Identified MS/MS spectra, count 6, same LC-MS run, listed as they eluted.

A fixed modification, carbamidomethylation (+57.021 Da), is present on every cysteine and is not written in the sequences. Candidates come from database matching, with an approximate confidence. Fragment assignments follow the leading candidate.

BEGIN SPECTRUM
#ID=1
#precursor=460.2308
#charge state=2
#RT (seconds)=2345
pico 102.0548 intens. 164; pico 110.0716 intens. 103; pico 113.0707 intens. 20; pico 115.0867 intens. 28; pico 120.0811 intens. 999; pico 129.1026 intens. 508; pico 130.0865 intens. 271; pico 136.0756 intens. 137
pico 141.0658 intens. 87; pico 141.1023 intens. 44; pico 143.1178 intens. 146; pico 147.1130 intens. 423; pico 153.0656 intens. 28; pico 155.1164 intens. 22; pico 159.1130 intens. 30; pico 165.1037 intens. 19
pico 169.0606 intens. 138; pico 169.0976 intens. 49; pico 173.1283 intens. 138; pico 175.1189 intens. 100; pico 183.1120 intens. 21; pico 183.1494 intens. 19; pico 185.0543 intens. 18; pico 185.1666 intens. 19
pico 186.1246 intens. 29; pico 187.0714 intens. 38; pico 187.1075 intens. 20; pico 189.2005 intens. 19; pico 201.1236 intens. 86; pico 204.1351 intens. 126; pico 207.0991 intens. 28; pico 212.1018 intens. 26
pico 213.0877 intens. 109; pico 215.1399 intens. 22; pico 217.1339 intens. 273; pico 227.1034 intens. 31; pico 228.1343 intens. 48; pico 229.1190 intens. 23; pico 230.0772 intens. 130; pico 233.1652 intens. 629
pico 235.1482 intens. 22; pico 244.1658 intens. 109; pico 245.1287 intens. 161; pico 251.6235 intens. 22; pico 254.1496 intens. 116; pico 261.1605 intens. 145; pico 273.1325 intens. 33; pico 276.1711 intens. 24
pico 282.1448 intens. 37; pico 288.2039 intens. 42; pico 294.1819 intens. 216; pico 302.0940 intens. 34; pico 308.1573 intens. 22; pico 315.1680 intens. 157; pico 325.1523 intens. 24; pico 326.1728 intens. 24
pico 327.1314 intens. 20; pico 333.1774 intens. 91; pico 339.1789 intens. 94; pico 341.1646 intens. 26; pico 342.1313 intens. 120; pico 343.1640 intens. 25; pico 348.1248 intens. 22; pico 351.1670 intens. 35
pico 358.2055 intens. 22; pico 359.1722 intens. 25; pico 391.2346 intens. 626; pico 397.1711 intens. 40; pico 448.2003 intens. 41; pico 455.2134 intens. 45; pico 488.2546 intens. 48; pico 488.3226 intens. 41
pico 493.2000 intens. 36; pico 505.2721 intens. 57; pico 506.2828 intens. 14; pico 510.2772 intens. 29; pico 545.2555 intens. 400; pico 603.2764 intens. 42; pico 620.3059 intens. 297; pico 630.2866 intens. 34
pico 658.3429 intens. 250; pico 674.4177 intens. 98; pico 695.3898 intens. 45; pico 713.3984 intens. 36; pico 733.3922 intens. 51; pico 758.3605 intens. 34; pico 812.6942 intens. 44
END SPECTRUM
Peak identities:
m/z 147.11: y1+
m/z 294.18: y2+
m/z 391.23: y3+
m/z 505.27: y4+
m/z 620.31: y5+
m/z 733.39: y6+
m/z 187.07: b2+
m/z 129.10: y1-H2O+
m/z 130.09: y1-NH3+
m/z 276.17: y2-H2O+
m/z 488.25: y4-NH3+
m/z 603.28: y5-NH3+
m/z 169.06: b2-H2O+
m/z 282.14: b3-H2O+
m/z 397.17: b4-H2O+
m/z 102.05: a1+
m/z 327.13: internal DNP
m/z 343.16: internal LDN
m/z 359.17: internal NPF
m/z 120.08: Imm-F
Best match: EGLDNPFK
Match probability: 99%
Molecular formula: C41H62N10O14 | Precursor mass error: +2.6 ppm | Cleavages seen: 6 of 7 | Source protein: Citrate lyase alpha chain (citF, S5ZWB6) | Position in protein: 8-15 | Order taken from the database: E1-G2

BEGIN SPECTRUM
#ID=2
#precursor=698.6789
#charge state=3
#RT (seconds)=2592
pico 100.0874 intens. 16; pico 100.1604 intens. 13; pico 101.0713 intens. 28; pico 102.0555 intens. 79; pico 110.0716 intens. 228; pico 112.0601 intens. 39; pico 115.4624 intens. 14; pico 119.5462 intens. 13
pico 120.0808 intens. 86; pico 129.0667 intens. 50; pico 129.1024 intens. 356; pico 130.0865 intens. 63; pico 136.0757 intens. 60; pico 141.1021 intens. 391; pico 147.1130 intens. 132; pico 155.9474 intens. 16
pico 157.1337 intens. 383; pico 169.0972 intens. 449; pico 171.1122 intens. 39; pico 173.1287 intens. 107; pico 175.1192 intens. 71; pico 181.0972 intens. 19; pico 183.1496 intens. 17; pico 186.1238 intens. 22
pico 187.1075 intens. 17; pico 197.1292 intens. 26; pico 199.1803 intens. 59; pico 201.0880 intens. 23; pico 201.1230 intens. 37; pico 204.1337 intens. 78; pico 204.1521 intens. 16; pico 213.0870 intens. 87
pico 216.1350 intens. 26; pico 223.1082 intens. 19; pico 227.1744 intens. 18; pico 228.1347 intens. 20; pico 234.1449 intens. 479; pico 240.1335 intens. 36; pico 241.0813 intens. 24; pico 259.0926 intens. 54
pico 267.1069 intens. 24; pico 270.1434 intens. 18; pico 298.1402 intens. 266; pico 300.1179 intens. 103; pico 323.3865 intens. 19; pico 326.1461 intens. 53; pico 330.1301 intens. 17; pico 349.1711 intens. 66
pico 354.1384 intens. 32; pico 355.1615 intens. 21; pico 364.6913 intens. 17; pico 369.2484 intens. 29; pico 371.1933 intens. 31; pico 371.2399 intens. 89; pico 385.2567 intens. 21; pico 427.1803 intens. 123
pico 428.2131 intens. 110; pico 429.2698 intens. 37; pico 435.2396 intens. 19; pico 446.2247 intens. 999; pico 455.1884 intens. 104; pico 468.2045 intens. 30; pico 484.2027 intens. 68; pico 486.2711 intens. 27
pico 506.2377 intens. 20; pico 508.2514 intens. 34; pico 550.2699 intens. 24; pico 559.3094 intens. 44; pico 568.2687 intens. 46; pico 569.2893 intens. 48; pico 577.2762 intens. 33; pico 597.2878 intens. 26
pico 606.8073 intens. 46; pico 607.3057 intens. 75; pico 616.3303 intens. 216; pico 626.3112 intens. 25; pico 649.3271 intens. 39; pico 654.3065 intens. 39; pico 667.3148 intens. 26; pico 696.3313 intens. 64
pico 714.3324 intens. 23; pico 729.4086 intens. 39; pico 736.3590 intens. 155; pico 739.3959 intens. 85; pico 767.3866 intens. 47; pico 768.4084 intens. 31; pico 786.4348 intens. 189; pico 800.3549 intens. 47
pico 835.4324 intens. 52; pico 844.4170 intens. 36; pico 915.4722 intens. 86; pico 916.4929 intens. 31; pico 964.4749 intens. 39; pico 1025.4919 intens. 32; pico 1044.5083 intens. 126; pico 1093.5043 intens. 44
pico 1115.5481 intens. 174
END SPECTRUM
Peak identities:
m/z 175.12: y1+
m/z 435.24: y3+
m/z 550.27: y4+
m/z 800.35: y6+
m/z 326.15: b3+
m/z 455.19: b4+
m/z 568.27: b5+
m/z 696.33: b6+
m/z 371.24: y3-CH4SO+
m/z 486.27: y4-CH4SO+
m/z 649.33: y5-CH4SO+
m/z 736.36: y6-CH4SO+
m/z 835.43: y7-CH4SO+
m/z 964.47: y8-CH4SO+
m/z 101.07: Imm-Q
m/z 102.06: Imm-E
m/z 110.07: Imm-H
m/z 136.08: Imm-Y
Best match: TSHEIQKIEEVSYDIM[+15.9949]R
Match probability: 90%
Molecular formula: C89H144N24O32S | Precursor mass error: +2.4 ppm | Cleavages seen: 8 of 16 | Source protein: Pyruvate ferredoxin/flavodoxin oxidoreductase (TPE_0803, S6A867) | Position in protein: 170-186 | Order taken from the database: T1-H3, K7-V11, S12-Y13, I15-M16
Likely co-fragmented peptide: AIPAEEGLGLPDSK [z=2] - y1+ 147.11, y2+ 234.14, y3+ 349.17, y4+ 446.22, y5+ 559.31, y6+ 616.33, y8+ 786.43, y9+ 915.47

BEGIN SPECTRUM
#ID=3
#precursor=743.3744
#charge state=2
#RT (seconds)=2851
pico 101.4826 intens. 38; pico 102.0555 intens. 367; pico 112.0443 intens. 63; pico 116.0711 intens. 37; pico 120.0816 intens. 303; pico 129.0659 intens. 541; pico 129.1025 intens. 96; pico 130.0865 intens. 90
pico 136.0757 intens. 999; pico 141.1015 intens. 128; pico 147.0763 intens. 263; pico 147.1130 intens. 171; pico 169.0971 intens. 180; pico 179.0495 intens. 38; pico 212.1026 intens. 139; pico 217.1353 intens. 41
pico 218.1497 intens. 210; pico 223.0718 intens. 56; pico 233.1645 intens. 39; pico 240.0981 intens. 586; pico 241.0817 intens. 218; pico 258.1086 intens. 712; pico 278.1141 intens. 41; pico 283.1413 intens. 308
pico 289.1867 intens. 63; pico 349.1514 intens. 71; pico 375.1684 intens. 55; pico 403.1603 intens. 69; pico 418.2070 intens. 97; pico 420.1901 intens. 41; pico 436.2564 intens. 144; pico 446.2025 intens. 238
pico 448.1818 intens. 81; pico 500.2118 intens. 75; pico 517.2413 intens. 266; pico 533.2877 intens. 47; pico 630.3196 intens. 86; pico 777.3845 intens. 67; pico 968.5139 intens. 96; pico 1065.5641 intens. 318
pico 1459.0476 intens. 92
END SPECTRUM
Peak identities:
m/z 147.11: y1+
m/z 218.15: y2+
m/z 289.19: y3+
m/z 436.26: y4+
m/z 968.51: y9+
m/z 1065.56: y10+
m/z 533.29: y10++
m/z 258.11: b2+
m/z 129.10: y1-H2O+
m/z 130.09: y1-NH3+
m/z 240.10: b2-H2O+
m/z 241.08: b2-NH3+
m/z 403.16: b3-H2O+
m/z 500.21: b4-H2O+
m/z 102.06: a1+
m/z 141.10: internal PA-CO
m/z 169.10: internal PA
m/z 278.11: internal NY
m/z 283.14: internal PAN
m/z 349.15: internal ANY
m/z 420.19: internal ANYA
m/z 446.20: internal YPAN
m/z 517.24: internal PANYA
m/z 630.32: internal PANYAI
m/z 120.08: Imm-F
m/z 136.08: Imm-Y
Best match: EQYPANYAIFAAK
Match probability: 99%
Molecular formula: C70H100N16O20 | Precursor mass error: +2.9 ppm | Cleavages seen: 7 of 12 | Source protein: Uncharacterized protein (TPE_1204, S6A8E7) | Position in protein: 378-390 | Order taken from the database: E1-Q2, A5-I9

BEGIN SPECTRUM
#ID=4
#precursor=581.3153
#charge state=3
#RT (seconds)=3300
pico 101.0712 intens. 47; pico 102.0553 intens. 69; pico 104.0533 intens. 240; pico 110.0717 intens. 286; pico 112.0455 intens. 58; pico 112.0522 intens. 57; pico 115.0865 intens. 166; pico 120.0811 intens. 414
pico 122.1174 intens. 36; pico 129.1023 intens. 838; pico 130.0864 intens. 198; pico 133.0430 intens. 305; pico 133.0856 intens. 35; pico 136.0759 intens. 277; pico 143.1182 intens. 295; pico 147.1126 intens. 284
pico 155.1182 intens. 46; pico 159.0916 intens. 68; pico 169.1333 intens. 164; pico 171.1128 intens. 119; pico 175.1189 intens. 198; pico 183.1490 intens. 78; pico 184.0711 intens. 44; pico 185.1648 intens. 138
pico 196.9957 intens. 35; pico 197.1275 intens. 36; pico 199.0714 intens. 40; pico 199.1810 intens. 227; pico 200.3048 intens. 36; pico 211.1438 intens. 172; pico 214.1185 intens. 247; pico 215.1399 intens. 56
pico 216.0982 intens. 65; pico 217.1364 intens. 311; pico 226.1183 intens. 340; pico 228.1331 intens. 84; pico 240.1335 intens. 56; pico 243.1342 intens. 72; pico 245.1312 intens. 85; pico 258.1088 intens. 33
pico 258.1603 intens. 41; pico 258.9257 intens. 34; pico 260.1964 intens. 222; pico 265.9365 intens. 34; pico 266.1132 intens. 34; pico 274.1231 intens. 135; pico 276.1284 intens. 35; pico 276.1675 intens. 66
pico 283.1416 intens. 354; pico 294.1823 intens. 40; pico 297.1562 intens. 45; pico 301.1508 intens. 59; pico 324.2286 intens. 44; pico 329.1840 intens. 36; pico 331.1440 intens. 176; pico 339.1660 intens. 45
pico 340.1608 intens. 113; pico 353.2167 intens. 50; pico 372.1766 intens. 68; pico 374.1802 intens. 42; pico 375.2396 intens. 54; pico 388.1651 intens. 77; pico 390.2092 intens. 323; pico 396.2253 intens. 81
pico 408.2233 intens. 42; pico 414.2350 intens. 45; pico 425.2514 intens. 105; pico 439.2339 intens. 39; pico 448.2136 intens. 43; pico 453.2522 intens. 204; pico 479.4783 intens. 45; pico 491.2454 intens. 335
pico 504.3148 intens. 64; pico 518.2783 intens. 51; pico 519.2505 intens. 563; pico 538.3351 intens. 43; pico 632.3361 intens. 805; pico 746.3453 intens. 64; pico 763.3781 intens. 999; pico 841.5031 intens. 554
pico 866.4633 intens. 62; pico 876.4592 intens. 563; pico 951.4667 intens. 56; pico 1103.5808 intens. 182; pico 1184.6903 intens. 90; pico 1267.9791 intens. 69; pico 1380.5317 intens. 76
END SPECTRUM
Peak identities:
m/z 175.12: y1+
m/z 276.17: y2+
m/z 390.21: y3+
m/z 519.25: y4+
m/z 632.34: y5+
m/z 763.38: y6+
m/z 876.46: y7+
m/z 1103.58: y10+
m/z 214.12: b2+
m/z 301.15: b3+
m/z 414.24: b4+
m/z 746.35: y6-NH3+
m/z 283.14: b3-H2O+
m/z 396.23: b4-H2O+
m/z 228.13: internal GGI
m/z 340.16: internal PQGG
m/z 101.07: Imm-Q
m/z 102.06: Imm-E
m/z 104.05: Imm-M
Best match: VNSLPQGGILMLENTR
Match probability: 99%
Molecular formula: C74H128N22O24S | Precursor mass error: +2.8 ppm | Cleavages seen: 11 of 15 | Source protein: Phosphoglycerate kinase (pgk, S5ZMT7) | Position in protein: 121-136 | Order taken from the database: V1-N2, P5-Q6, G7-I9

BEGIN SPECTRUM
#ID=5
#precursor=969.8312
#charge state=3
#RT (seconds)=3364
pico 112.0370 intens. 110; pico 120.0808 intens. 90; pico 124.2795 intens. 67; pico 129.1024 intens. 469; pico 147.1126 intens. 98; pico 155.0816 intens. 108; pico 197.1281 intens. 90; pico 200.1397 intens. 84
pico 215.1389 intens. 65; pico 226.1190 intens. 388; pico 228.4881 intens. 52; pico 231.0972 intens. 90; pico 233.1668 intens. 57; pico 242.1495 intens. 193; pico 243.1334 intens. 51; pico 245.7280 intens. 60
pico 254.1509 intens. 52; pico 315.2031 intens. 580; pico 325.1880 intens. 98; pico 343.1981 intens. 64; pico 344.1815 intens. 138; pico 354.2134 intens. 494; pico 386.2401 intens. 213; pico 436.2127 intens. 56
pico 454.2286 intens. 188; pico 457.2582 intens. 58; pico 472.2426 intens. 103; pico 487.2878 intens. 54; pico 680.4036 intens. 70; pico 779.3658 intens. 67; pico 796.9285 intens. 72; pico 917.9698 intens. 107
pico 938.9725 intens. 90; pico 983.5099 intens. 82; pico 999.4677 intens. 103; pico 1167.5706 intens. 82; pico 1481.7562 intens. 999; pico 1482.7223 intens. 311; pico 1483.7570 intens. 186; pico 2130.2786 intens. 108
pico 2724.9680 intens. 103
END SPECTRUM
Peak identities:
m/z 147.11: y1+
m/z 315.20: y3+
m/z 386.24: y4+
m/z 487.29: y5+
m/z 1481.76: y15+
m/z 983.51: y20++
m/z 242.15: b3+
m/z 343.20: b4+
m/z 472.24: b5+
m/z 129.10: y1-H2O+
m/z 200.14: y2-H2O+
m/z 796.93: y16-NH3++
m/z 325.19: b4-H2O+
m/z 454.23: b5-H2O+
m/z 680.40: b7-H2O+
m/z 155.08: internal PG
m/z 197.13: internal LT-H2O
m/z 215.14: internal LT
m/z 226.12: internal PGA
m/z 231.10: internal TE
m/z 243.13: internal EL
m/z 344.18: internal LTE
m/z 354.21: internal PGAK
Best match: AGLTELLEDMPGAKPPAASQNTEVTAPAK
Match probability: 90%
Molecular formula: C125H207N33O44S | Precursor mass error: +0.8 ppm | Cleavages seen: 9 of 28 | Source protein: Glycine reductase complex protein GrdD (grdD, S5ZS10) | Position in protein: 296-324 | Order taken from the database: A1-L3, L6-D9, M10-K14, P15-V24, P27-A28

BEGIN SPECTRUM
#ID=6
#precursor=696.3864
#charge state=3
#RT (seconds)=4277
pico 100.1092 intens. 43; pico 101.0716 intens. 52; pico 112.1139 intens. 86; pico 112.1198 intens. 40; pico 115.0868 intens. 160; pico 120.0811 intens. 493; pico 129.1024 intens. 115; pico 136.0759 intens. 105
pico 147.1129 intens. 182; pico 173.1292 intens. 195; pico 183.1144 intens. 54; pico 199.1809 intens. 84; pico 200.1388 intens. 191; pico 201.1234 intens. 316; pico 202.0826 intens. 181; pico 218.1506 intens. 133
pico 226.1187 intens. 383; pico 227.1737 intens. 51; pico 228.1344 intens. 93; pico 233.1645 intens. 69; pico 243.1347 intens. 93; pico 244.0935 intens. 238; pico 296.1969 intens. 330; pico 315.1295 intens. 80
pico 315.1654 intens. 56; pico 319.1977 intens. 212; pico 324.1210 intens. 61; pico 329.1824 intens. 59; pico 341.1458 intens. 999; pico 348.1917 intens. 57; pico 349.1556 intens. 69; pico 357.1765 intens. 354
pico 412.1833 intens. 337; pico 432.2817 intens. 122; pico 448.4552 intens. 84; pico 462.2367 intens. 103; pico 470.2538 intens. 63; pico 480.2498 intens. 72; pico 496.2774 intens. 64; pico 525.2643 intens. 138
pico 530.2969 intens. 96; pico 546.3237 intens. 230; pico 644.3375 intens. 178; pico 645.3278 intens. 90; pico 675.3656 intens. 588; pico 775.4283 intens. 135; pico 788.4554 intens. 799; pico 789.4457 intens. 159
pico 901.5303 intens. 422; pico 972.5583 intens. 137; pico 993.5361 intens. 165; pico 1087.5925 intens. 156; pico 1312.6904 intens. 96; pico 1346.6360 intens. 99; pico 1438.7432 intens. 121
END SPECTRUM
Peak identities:
m/z 147.11: y1+
m/z 218.15: y2+
m/z 319.20: y3+
m/z 432.28: y4+
m/z 546.32: y5+
m/z 675.37: y6+
m/z 788.46: y7+
m/z 901.53: y8+
m/z 972.56: y9+
m/z 1087.59: y10+
m/z 1312.69: y12+
m/z 201.12: b2+
m/z 775.43: b7+
m/z 129.10: y1-H2O+
m/z 200.14: y2-H2O+
m/z 329.18: y6-H2O++
m/z 183.11: b2-H2O+
m/z 296.20: b3-H2O+
m/z 530.30: b5-H2O+
m/z 644.34: b6-H2O+
m/z 645.33: b6-NH3+
m/z 173.13: a2+
m/z 199.18: internal II-CO
m/z 202.08: internal SN
m/z 226.12: internal PQ
m/z 227.17: internal II
m/z 228.13: internal NI
m/z 243.13: internal IE
m/z 244.09: internal QD
m/z 315.13: internal QDA
m/z 315.17: internal SNI
m/z 341.15: internal PQD
m/z 348.19: internal SLF
m/z 357.18: internal IEN
m/z 412.18: internal PQDA
m/z 462.24: internal LFSN
m/z 525.26: internal PQDAI
m/z 101.07: Imm-Q
m/z 120.08: Imm-F
Best match: LSLFSNIPQDAIIENLTAK
Match probability: 99%
Molecular formula: C94H155N23O30 | Precursor mass error: +3.0 ppm | Cleavages seen: 12 of 18 | Source protein: CTP synthase (pyrG, S5ZJN6) | Position in protein: 239-257 | Order taken from the database: L1-S2, L3-I7, P8-Q9

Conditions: Conditions of this sample: organism: Treponema pedis; material: cell pellet. Digestion of the proteins employed trypsin. Recorded on Q Exactive.